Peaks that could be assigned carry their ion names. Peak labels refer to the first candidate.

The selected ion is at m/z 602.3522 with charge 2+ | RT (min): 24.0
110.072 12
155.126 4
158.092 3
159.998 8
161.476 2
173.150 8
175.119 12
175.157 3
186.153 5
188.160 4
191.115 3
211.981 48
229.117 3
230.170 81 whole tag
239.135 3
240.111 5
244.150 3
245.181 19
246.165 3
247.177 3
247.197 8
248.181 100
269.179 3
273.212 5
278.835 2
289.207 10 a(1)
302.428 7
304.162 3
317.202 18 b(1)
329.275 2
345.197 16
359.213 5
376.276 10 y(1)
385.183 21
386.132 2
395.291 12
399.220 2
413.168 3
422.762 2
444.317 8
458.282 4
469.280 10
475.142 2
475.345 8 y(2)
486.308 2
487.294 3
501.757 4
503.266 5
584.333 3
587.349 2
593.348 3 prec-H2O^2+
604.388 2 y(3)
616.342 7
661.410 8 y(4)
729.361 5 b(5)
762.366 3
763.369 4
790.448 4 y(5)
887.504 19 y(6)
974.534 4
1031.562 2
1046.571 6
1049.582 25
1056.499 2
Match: [TMT6plex]-SPEGEVK[TMT6plex]
Estimated probability: 90%
Alternative assignments: none in contention
PTMs: a TMT 6/10/11-plex tag on the N-terminus and a TMT 6/10/11-plex tag on K7; Calculated monoisotopic mass: 1202.6912 Da; Cleavages seen: 6 of 6; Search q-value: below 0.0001; Measured neutral mass: 1202.690 Da; Order not fixed by the main ion series: none

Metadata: The sample was sourced from Synechococcus elongatus PCC 7942 = FACHB-805. Recorded for this sample: strain: PCC 7942; method: TMT labelling, nanoLC-MS/MS Q Exactive HF-X, HCD DDA; mixed conditions: uninduced, 2 h induced, 4 h induced degron system (3 replicates each). Cleaved with trypsin.